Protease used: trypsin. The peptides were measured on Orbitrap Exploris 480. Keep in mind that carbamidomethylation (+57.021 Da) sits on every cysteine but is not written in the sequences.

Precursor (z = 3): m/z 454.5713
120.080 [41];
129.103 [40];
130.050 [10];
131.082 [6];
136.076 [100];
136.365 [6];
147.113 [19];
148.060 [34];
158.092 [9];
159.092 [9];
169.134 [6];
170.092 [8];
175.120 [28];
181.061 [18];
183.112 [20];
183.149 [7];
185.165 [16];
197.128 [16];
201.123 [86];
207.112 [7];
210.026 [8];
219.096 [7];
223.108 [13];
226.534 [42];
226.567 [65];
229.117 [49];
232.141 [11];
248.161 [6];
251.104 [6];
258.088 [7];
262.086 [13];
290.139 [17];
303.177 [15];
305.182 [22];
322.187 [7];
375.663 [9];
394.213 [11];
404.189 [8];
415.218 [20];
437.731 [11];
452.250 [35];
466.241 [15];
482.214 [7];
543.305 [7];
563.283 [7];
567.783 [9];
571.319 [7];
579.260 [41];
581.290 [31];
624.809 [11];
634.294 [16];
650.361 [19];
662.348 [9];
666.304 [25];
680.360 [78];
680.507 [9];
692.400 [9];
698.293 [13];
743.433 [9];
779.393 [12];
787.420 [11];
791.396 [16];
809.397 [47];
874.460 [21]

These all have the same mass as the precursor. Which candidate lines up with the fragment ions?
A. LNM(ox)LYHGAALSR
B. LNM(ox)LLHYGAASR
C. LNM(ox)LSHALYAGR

Result: C, LNM(ox)LSHALYAGR.

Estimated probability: 99%
Ion assignments:
Y immonium: 136.076
y1-NH3: 158.092
y1: 175.120
y2: 232.141
y3: 303.177
int. HAL: 322.187
y7++: 394.213
y8++: 437.731
y4: 466.241
y10++: 567.783
y11++: 624.809
y6: 650.361
y7: 787.420
y8: 874.460